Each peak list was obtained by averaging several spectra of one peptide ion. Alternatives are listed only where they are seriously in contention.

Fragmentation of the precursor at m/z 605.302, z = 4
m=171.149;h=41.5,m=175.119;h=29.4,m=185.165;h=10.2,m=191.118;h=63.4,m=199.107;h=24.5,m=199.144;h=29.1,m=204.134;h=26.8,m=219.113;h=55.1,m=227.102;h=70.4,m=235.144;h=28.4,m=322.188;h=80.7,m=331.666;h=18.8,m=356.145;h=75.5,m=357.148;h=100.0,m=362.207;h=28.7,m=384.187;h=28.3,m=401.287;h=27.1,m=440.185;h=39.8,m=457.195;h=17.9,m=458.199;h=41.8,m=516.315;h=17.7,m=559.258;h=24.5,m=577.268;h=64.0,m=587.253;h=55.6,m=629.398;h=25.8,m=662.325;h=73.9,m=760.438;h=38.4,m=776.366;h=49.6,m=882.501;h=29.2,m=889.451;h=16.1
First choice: VVYVC[Carbamidomethyl]SPNNPTGQLINPQDFR
Assignment confidence: probable, 90%
Formula: C106H164N30O33S | From protein: Histidinol-phosphate aminotransferase (hisC, P06986) | Position in protein: 149-169 | Organism: Escherichia coli | Order not shown by the fragments: V4-L14, P17-Q18
What each peak is:
m=171.149;h=41.5 <a2>,m=175.119;h=29.4 <y1>,m=185.165;h=10.2 <n/a>,m=191.118;h=63.4 <n/a>,m=199.107;h=24.5 <n/a>,m=199.144;h=29.1 <b2>,m=204.134;h=26.8 <n/a>,m=219.113;h=55.1 <y3 2+>,m=227.102;h=70.4 <n/a>,m=235.144;h=28.4 <n/a>,m=322.188;h=80.7 <y2>,m=331.666;h=18.8 <y5 2+>,m=356.145;h=75.5 <n/a>,m=357.148;h=100.0 <n/a>,m=362.207;h=28.7 <b3>,m=384.187;h=28.3 <int. PTGQ>,m=401.287;h=27.1 <n/a>,m=440.185;h=39.8 <n/a>,m=457.195;h=17.9 <n/a>,m=458.199;h=41.8 <n/a>,m=516.315;h=17.7 <n/a>,m=559.258;h=24.5 <n/a>,m=577.268;h=64.0 <n/a>,m=587.253;h=55.6 <n/a>,m=629.398;h=25.8 <n/a>,m=662.325;h=73.9 <y5>,m=760.438;h=38.4 <n/a>,m=776.366;h=49.6 <y6>,m=882.501;h=29.2 <n/a>,m=889.451;h=16.1 <y7>

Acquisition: Sample: Escherichia coli. Peptides were fragmented with HCD.